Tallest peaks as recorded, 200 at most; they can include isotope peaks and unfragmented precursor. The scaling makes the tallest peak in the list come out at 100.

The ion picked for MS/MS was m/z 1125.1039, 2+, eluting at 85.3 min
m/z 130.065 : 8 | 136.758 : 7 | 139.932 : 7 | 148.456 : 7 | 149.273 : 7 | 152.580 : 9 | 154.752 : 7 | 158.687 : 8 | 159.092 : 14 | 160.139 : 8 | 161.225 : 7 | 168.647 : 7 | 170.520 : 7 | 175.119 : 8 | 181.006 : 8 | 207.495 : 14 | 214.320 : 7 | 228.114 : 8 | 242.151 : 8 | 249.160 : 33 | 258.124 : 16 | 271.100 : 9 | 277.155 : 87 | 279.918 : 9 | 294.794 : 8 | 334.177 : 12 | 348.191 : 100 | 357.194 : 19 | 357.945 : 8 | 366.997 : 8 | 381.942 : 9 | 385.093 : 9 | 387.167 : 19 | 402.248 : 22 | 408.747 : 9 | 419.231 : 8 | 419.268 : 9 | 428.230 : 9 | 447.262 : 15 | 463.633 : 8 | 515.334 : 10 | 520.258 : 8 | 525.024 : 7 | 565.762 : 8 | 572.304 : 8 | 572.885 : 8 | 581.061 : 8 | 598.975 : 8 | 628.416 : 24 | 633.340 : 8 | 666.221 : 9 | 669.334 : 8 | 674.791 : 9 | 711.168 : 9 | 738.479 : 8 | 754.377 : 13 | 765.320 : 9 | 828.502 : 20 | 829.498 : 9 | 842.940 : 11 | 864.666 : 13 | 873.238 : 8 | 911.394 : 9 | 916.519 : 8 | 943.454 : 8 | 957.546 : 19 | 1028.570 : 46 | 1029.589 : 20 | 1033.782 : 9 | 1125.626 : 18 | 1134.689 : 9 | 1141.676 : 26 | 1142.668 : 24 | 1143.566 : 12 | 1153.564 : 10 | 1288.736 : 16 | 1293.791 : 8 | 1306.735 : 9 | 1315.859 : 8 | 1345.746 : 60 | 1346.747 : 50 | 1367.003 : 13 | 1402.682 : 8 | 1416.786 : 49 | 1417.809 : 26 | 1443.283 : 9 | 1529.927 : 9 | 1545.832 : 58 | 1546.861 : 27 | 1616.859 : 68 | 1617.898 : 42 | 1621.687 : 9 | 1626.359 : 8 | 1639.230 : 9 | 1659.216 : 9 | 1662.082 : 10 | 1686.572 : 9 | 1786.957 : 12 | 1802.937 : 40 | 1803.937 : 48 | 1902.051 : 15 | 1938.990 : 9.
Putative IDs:
1) LYAVWAEAGFLAEAELLNLR - 99%
Modified residues: none
Chemical formula: C106H161N25O29
Calculated mass: 2248.1892 Da
Explained intensity: 57%
Protein's organism: Homo sapiens
Measured neutral mass: 2248.193 Da
Stretches of unproven order: L1-Y2, A14-E15, N18-L19
Marked peaks:
y1: 175.119
y3: 402.248
y4: 515.334
y5: 628.416
y7: 828.502
y8: 957.546
y9: 1028.570
y10: 1141.676
y11: 1288.736
y12: 1345.746
y13: 1416.786
y14: 1545.832
y15: 1616.859
y16: 1802.937
y17: 1902.051
b2: 277.155
b3: 348.191
b4: 447.262
b5: 633.340
b9-H2O: 943.454
a2: 249.160
a4: 419.268
int. WA: 258.124
int. YAV: 334.177
int. AVW: 357.194
int. WAE: 387.167
int. AVWA: 428.230
int. YAVW: 520.258
imm. W: 159.092
y7 iso1: 829.498
y12 iso1: 1346.747
y16 iso1: 1803.937

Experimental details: The sample was taken from Homo sapiens. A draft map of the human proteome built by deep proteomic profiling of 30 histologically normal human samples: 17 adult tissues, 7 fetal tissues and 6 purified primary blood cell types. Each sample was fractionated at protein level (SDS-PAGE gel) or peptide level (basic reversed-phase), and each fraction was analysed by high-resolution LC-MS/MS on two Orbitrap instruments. Sample conditions: clinical group: histologically normal; time: adult; material: monocytes; extract: basic reversed-phase peptide fractionation; method: basic reversed-phase fractionation, LTQ Orbitrap Elite; fraction: 09. Dissociation method: HCD.